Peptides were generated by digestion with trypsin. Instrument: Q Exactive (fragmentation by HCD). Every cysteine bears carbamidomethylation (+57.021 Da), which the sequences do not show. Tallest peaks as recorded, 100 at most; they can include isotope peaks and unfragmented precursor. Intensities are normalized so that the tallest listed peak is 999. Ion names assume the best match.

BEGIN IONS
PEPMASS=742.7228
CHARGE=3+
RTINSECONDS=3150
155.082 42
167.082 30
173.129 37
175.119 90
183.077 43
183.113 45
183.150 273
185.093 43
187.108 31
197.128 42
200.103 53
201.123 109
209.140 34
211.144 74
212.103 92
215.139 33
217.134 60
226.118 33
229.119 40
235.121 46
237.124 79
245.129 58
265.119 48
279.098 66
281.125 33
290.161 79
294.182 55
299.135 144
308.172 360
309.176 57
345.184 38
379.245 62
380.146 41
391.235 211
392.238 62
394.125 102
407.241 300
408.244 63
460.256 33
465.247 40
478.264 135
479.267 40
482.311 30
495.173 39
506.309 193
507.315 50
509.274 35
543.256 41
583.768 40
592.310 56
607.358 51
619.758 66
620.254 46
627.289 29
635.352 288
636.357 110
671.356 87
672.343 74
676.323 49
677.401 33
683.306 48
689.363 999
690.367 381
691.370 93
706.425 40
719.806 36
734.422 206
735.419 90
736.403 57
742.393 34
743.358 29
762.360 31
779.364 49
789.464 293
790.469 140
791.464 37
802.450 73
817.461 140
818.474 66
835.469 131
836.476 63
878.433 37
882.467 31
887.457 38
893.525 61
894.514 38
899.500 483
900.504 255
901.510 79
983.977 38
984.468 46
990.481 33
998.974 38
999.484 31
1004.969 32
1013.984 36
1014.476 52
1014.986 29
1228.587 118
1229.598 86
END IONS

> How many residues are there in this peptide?
Number of residues: 20.

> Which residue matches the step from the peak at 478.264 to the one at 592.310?
Here the gap is 114.046, a match for asparagine (N) with its residue mass of 114.043.

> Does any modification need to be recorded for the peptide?
Modifications to report: none.

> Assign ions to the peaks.
294.182: y2 | 391.235: y3 | 478.264: y4 | 592.310: y5 | 689.363: y6 | 345.184: y6 2+ | 802.450: y7 | 899.500: y8 | 308.172: b3 | 407.241: b4 | 506.309: b5 | 635.352: b6 | 734.422: b7 | 835.469: b8 | 1228.587: b11 | 460.256: y4-H2O | 671.356: y6-H2O | 882.467: y8-NH3 | 290.161: b3-H2O | 817.461: b8-H2O | 379.245: a4 | 607.358: a6 | 706.425: a7 | 167.082: internal SP-H2O | 173.129: internal VT-CO | 183.113: internal VT-H2O | 183.150: internal PI-CO | 185.093: internal SP | 197.128: internal VP | 201.123: internal VT | 211.144: internal PI | 212.103: internal PN | 217.134: internal PF-CO | 229.119: internal VE | 237.124: internal TY-CO | 245.129: internal PF | 265.119: internal TY | 279.098: internal YD | 281.125: internal PNS-H2O | 299.135: internal PNS | 380.146: internal TYD | 394.125: internal YDD | 465.247: internal HVVE | 495.173: internal TYDD | 509.274: internal PIPNS | 543.256: internal PNSPF | 309.176: b3 isotope | 392.238: y3 isotope | 408.244: b4 isotope | 479.267: y4 isotope | 507.315: b5 isotope | 636.357: b6 isotope | 690.367: y6 isotope | 691.370: y6 2nd isotope | 735.419: b7 isotope | 836.476: b8 isotope | 900.504: y8 isotope | 901.510: y8 2nd isotope | 1229.598: b11 isotope

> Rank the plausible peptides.
1) GLHVVEVTYDDVPIPNSPFK	0.99

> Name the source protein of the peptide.
Filamin-B (FLNB, O75369), residues 1300 to 1319.